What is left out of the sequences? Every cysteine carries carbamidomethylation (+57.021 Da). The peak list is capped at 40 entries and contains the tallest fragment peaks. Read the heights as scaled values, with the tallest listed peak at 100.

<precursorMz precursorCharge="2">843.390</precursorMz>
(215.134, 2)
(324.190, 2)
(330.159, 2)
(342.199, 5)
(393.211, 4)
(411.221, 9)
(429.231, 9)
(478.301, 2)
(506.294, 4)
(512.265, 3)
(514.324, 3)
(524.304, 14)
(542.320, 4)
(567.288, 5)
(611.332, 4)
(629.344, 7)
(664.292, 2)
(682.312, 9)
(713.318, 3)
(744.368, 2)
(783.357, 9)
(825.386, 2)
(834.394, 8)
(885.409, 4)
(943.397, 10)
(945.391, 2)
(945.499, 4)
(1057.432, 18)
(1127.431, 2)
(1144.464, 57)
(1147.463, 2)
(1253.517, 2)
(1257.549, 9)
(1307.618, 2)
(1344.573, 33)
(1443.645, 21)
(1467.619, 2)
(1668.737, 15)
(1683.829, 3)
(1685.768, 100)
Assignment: ELVSISNCTDYQTR 0.99
Modifications: only the fixed ones
Calculated mass: 1684.7726 Da
Share of listed intensity explained: 87%
Bonds covered: 9 of 13
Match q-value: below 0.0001
Source protein: serine--tRNA ligase (PDIGIT_LOCUS6371, A0A9W4XIY0)
Species: Periconia digitata
Neutral mass: 1684.765 Da
Order not shown by the fragments: E1-L2, Y11-R14
Ions assigned:
a2+: 215.134
b3-H2O+: 324.190
b3+: 342.199
b4-H2O+: 411.221
b4+: 429.231
a5+: 514.324
b5-H2O+: 524.304
b5+: 542.320
y4+: 567.288
b6-H2O+: 611.332
b6+: 629.344
y5-H2O+: 664.292
y5+: 682.312
y12-H2O++: 713.318
y6+: 783.357
p-H2O++: 834.394
b8-H2O+: 885.409
y7+: 943.397
y8+: 1057.432
y9-NH3+: 1127.431
y9+: 1144.464
y10+: 1257.549
y11+: 1344.573
y12+: 1443.645
p+: 1685.768

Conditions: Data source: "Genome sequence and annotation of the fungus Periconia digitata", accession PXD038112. Sample origin: Periconia digitata. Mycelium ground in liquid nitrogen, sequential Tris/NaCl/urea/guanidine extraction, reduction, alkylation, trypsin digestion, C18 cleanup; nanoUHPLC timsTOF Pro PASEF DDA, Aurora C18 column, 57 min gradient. Digestion enzyme: trypsin. Acquisition was done on timsTOF Pro.